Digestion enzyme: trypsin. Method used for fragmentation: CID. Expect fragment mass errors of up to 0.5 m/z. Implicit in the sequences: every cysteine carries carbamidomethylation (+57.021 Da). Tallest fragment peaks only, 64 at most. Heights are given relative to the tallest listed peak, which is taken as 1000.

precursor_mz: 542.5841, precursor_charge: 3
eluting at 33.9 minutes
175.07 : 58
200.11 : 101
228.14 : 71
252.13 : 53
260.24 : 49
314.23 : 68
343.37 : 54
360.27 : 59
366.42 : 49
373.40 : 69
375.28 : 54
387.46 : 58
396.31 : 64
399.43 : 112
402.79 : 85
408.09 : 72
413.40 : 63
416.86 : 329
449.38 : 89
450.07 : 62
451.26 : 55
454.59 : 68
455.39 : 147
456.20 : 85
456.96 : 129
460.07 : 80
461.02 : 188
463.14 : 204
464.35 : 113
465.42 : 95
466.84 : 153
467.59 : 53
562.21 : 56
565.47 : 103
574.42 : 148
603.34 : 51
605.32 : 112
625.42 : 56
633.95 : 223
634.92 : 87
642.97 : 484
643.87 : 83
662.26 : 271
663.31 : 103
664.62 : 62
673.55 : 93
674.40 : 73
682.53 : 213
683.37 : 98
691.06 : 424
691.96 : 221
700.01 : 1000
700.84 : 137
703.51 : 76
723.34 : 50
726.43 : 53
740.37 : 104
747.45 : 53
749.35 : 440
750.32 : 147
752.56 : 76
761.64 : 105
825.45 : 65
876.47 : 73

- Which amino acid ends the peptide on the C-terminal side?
  The residue is arginine (R).

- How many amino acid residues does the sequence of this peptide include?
  It contains 14 residues.

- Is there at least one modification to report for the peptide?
  No, none.

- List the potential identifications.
  NLNHNFHSGNMQGR
ID confidence: 99%
Also possible: nothing close

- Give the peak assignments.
  y1 at 175.07, a2 at 200.11, b2 at 228.14, a3 at 314.23, y3 at 360.27, y7++ at 375.28, y10++ at 574.42, y5 at 605.32, b11++ or y11-H2O++ at 633.95, y11++ at 642.97, y6 at 662.26, y6 13C at 663.31, y12-H2O++ at 691.06, y12++ at 700.01, b6-NH3 at 723.34, b13++ at 726.43, b6 at 740.37, y7 at 749.35, y7 13C at 750.32

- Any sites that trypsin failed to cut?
  It has none.